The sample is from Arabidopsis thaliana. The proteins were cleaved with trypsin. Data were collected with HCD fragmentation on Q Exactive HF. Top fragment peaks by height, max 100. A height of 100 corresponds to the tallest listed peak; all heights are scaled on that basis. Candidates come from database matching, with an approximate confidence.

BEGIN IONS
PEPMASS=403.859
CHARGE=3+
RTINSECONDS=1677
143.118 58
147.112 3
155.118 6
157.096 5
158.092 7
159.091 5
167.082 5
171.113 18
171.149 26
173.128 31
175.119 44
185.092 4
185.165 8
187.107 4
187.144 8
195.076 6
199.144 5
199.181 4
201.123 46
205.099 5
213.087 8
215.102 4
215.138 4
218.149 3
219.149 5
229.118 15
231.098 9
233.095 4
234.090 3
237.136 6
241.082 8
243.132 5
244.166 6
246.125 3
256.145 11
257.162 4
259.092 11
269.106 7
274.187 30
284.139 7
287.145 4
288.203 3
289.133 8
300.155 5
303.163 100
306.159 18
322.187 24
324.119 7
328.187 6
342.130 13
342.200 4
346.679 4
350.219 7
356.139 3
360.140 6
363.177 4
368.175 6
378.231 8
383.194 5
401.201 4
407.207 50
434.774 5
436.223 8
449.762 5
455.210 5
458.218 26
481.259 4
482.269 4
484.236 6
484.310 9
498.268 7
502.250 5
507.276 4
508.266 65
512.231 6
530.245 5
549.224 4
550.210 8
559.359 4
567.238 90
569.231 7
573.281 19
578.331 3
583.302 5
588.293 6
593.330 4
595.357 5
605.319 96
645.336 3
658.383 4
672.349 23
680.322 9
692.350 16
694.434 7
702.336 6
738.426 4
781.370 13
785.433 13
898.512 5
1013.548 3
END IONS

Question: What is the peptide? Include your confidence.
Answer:
1. GLEETLC(cam)TMR (0.99)

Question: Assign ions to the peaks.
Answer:
  567.238 y4
  143.118 a2
  407.207 y3
  175.119 y1
  171.113 b2
  306.159 y2
  342.130 int EET-H2O
  781.370 y6
  680.322 y5
  550.210 y4-NH3
  289.133 y2-NH3
  158.092 y1-NH3
  360.140 int EET
  512.231 b5-H2O
  300.155 b3
  530.245 b5
  502.250 a5
  549.224 y4-H2O

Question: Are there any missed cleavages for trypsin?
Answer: It has none.

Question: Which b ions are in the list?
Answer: b2, b3 and b5.